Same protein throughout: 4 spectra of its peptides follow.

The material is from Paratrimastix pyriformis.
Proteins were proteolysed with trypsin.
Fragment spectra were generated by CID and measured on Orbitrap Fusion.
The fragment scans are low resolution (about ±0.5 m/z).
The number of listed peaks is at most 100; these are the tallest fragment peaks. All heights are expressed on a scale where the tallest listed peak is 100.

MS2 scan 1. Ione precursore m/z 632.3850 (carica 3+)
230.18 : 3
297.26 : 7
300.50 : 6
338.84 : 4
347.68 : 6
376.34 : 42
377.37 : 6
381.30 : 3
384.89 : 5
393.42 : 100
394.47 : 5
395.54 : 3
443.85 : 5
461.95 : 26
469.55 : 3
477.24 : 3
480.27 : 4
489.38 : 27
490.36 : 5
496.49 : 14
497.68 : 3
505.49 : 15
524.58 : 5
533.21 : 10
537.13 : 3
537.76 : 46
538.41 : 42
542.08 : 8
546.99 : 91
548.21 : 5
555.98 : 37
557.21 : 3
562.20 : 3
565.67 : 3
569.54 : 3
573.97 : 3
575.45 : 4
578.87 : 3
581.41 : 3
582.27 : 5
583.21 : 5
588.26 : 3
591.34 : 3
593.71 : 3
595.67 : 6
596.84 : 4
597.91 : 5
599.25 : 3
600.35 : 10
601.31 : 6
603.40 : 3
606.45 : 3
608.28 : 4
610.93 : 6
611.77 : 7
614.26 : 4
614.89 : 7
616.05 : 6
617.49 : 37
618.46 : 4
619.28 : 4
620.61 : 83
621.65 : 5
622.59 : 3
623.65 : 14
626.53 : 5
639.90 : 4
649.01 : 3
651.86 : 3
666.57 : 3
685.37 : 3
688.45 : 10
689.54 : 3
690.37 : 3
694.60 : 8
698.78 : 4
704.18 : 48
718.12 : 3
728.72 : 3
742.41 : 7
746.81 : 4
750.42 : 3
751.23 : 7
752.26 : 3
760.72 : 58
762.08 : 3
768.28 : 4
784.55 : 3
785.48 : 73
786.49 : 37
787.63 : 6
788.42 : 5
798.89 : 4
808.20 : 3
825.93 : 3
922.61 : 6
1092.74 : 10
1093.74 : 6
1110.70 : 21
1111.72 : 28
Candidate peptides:
#1 [TMT6plex]-LHITLDSTPAQLK[TMT6plex] | 0.99
Annotation:
ion	m/z
y(1)	376.34
y(1) isotope	377.37
y(5)++	393.42
y(6)++	443.85
b(6)++	461.95
b(2)	480.27
y(2)	489.38
y(2) isotope	490.36
b(7)-H2O++	496.49
b(7)++	505.49
b(8)-H2O++	546.99
b(8)++	555.98
b(3)-H2O	575.45
y(3)-NH3	600.35
y(3)	617.49
y(3) isotope	618.46
y(4)	688.45
y(4) isotope	689.54
b(11)++	704.18
b(12)++	760.72
y(5)	785.48
y(5) isotope	786.49
b(6)	922.61
b(8)-H2O	1092.74
b(8)-H2O isotope	1093.74
b(8)	1110.70

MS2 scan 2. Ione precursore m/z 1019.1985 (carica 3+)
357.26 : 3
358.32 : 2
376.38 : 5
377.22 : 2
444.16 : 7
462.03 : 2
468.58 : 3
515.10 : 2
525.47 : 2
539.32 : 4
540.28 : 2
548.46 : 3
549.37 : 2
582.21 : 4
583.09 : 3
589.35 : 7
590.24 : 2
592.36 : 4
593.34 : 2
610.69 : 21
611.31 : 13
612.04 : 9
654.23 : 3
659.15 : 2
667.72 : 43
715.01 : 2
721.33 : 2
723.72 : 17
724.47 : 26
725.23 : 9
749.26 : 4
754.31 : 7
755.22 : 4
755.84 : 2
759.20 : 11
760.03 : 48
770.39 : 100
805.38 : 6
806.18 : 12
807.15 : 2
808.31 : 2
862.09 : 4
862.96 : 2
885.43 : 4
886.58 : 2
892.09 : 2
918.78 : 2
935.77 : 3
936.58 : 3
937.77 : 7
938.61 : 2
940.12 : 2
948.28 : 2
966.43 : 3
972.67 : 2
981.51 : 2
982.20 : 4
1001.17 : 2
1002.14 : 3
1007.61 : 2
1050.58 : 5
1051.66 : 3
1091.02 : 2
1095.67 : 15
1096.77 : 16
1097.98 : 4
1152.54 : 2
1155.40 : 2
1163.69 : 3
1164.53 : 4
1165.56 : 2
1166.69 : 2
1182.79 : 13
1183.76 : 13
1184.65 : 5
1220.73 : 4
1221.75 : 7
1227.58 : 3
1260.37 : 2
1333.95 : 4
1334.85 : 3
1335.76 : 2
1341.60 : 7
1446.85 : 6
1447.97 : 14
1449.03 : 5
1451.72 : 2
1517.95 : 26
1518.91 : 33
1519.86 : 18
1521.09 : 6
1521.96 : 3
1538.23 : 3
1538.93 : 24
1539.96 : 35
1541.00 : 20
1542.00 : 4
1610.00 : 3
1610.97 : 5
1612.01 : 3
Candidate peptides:
#1 [TMT6plex]-M[Oxidation]LVC[Carbamidomethyl]GEDLGLLAPC[Carbamidomethyl]VSPIMSQYK[TMT6plex] | 0.99
Annotation:
ion	m/z
y(1)	376.38
y(2)	539.32
y(2) isotope	540.28
y(7)++	548.46
b(3)	589.35
b(3) isotope	590.24
y(3)	667.72
b(11)++	723.72
y(11)++	770.39
y(13)++	862.09
b(6)	935.77
b(15)++	937.77
b(7)	1050.58
b(7) isotope	1051.66
y(7)	1095.67
b(8)	1163.69
y(8)	1182.79
b(9)	1220.73
b(10)	1333.95
b(10) isotope	1334.85
b(11)	1446.85
b(12)	1517.95
y(11)	1538.93
y(12)	1610.00

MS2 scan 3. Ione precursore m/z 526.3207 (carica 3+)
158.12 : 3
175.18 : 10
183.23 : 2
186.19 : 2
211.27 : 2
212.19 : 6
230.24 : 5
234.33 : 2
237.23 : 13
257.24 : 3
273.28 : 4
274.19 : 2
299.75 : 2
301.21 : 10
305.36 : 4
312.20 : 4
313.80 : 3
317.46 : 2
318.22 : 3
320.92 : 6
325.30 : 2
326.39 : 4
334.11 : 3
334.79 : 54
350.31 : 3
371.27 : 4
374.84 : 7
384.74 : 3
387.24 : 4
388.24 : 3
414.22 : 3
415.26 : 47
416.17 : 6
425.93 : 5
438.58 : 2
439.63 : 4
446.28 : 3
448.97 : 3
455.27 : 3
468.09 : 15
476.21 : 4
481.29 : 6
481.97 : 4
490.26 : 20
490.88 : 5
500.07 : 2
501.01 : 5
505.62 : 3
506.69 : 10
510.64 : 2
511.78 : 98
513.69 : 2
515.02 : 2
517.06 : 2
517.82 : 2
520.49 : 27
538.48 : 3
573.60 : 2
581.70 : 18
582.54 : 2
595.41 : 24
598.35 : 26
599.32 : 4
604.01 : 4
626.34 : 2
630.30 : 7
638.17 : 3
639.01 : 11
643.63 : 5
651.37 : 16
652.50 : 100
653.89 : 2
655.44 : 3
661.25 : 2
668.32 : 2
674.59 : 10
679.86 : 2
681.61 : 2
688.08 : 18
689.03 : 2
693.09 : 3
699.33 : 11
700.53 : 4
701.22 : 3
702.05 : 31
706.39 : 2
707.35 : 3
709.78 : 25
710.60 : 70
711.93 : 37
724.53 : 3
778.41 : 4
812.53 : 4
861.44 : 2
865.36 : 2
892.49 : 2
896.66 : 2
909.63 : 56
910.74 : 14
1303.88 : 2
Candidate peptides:
#1 [TMT6plex]-ANPRPLTPLNVR | 0.99
Annotation:
ion	m/z
y(1)-NH3	158.12
y(1)	175.18
a(1)	273.28
b(1)	301.21
b(4)++	334.79
a(2)	387.24
b(2)	415.26
b(2) isotope	416.17
y(8)++	455.27
b(7)++	490.26
p-H2O+++	520.49
y(10)++	581.70
b(9)++	595.41
y(5)	598.35
y(5) isotope	599.32
y(11)++	639.01
b(4)-NH3	651.37
b(10)++	652.50
b(4)	668.32
y(6)	699.33
b(11)++	702.05
y(7)	812.53
y(8)	909.63
y(8) isotope	910.74
b(10)	1303.88

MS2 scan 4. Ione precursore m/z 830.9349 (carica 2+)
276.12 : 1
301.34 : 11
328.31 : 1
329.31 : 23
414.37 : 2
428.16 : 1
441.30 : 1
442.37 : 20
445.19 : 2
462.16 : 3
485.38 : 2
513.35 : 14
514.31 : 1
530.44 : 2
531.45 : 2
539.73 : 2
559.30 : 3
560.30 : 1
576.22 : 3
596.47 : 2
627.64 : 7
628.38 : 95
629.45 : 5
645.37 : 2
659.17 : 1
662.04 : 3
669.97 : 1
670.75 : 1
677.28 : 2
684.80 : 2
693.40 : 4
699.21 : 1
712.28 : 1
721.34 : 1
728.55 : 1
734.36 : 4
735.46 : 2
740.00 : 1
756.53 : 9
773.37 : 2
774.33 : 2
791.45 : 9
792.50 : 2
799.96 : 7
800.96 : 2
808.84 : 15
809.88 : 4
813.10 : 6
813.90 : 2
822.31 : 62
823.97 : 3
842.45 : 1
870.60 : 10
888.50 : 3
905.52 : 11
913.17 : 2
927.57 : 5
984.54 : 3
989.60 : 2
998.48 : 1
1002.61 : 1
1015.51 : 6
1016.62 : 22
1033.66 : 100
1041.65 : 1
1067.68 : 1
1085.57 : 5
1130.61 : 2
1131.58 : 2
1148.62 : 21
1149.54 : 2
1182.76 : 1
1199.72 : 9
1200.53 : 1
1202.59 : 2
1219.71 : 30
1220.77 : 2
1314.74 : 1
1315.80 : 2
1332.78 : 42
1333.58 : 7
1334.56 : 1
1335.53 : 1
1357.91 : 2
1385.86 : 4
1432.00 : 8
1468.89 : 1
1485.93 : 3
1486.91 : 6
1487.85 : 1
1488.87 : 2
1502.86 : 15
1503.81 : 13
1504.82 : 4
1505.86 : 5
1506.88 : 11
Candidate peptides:
#1 [TMT6plex]-VLADQNGGTNWTR | 0.99
Annotation:
ion	m/z
a(1)	301.34
b(1)	329.31
a(2)	414.37
b(2)	442.37
b(3)	513.35
b(3) isotope	514.31
y(4)-NH3	559.30
y(4)-NH3 isotope	560.30
b(4)	628.38
b(4) isotope	629.45
y(6)	734.36
y(6) isotope	735.46
b(5)	756.53
y(7)-H2O	773.37
y(7)	791.45
y(7) isotope	792.50
p-H2O++	822.31
b(6)	870.60
y(8)-NH3	888.50
y(8)	905.52
b(7)	927.57
b(8)	984.54
y(9)-H2O	1015.51
y(9)-NH3	1016.62
y(9)	1033.66
b(9)	1085.57
y(10)-H2O	1130.61
y(10)	1148.62
y(10) isotope	1149.54
b(10)	1199.72
b(10) isotope	1200.53
y(11)	1219.71
y(11) isotope	1220.77
y(12)	1332.78
y(12) isotope	1333.58
b(11)	1385.86
b(12)	1486.91
b(12) isotope	1487.85

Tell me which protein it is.
4-alpha-glucanotransferase (PAPYR_1866, A0ABQ8UTR8).

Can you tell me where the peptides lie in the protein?
ANPRPLTPLNVR (171-182), VLADQNGGTNWTR (483-495), LHITLDSTPAQLK (730-742), MLVCGEDLGLLAPCVSPIMSQYK (826-848).

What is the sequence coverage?
Of 1027 residues, they cover 61 (6%).